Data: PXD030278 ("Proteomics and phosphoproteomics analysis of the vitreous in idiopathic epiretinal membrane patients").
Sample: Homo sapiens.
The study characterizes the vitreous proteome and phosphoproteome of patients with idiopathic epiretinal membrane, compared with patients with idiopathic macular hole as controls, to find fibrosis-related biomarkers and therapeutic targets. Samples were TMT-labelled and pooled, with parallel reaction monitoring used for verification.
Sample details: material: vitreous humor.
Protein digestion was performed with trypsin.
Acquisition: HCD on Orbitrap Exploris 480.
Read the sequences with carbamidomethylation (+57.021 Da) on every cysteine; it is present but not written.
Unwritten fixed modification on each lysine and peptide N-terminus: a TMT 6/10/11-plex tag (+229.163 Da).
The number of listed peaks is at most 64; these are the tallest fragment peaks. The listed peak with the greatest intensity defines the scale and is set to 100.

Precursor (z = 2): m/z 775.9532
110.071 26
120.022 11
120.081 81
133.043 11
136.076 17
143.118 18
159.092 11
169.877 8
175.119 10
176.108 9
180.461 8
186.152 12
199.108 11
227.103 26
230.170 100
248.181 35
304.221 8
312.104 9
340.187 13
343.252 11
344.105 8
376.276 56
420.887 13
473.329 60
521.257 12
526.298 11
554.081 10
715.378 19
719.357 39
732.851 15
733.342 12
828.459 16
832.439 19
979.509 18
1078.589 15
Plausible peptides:
#1 GW(diox)VDLFVPK	fairly confident
Monoisotopic mass: 1549.8910 Da
Mass error: +0.5 ppm
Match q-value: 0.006
Protein: Thyroxine-binding globulin (SERPINA7, P05543)
Residues: 299-307
Measured neutral mass: 1549.892 Da
Order not shown by the fragments: G1-D4
Fragment ions: 120.081 (immonium F) | 159.092 (immonium W) | 230.170 (tag ion) | 376.276 (y1+) | 473.329 (y2+) | 719.357 (b4+) | 832.439 (b5+) | 979.509 (b6+)